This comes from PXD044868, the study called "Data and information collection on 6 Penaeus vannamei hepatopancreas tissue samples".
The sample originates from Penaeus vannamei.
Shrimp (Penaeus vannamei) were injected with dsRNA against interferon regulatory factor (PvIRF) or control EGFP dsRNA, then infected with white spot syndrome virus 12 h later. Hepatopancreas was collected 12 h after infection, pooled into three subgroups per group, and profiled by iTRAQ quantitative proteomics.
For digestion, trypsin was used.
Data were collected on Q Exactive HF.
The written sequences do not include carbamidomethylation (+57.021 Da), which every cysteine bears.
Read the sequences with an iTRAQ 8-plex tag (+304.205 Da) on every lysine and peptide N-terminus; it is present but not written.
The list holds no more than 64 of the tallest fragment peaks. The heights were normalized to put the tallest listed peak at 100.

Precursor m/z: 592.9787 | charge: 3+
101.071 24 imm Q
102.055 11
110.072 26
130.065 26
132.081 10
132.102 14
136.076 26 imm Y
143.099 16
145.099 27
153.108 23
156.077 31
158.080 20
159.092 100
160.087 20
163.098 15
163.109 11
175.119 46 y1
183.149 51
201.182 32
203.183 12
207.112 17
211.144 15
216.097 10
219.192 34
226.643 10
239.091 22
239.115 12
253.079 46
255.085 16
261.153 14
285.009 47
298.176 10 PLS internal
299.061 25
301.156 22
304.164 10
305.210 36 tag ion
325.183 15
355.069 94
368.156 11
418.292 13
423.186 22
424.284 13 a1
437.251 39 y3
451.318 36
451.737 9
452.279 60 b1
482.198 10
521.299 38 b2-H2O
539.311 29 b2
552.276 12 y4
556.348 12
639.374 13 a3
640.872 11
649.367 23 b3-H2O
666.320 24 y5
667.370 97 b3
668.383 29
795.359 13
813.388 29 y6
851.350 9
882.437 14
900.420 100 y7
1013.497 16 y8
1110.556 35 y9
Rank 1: FSQPLSFNDYVR
Assignment confidence: confident, 99%
Modified residues: only the fixed ones; Monoisotopic mass: 1775.9149 Da; Error: -0.4 ppm; Share of listed intensity explained: 39%; Neutral mass: 1775.914 Da